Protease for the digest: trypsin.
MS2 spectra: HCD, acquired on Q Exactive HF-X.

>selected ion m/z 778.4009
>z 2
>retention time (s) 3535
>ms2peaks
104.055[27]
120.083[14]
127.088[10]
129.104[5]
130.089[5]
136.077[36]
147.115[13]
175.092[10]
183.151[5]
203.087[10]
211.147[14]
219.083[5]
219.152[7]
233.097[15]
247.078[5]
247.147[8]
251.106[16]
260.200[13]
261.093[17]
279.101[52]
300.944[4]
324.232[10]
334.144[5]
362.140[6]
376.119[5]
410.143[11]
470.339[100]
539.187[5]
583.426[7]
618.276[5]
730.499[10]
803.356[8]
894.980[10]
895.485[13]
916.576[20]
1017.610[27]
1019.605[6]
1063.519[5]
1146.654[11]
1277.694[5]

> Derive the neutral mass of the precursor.
Evaluating 2 × (m/z − 1.00728) gives 1554.787 Da.

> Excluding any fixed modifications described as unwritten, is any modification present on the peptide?
No, nothing to report.

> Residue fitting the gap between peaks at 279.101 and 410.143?
Taking the difference yields 131.042, in agreement with methionine (M), residue mass 131.040.

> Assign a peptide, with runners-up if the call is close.
YDMETGEFIPLIK - 0.99

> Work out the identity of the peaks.
470.339 -> y4, 279.101 -> b2, 136.077 -> imm Y, 104.055 -> imm M, 1017.610 -> y9, 261.093 -> b2-H2O, 251.106 -> a2, 120.083 -> imm F, 211.147 -> int. IP, 260.200 -> y2, 147.115 -> y1, 410.143 -> b3, 1146.654 -> y10, 324.232 -> int. IPL, 730.499 -> y6, 583.426 -> y5, 362.140 -> int. MET, 539.187 -> b4, 183.151 -> int. IP-CO, 219.083 -> int. DM-CO, 130.089 -> y1-NH3, 247.078 -> int. DM, 334.144 -> int. GEF, 1277.694 -> y11, 376.119 -> int. DME, 129.104 -> y1-H2O

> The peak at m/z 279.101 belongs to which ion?
The signal at m/z 279.101 is annotated b2: the first 2 residues (YD), charge 1+.

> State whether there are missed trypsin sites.
The peptide contains none.

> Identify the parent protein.
Restriction endonuclease (KII88_09175, A0AB35G210, Leuconostoc gelidum), residues 150 to 162.

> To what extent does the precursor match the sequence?
The deviation from the calculated m/z of 778.3893 is +14.9 ppm.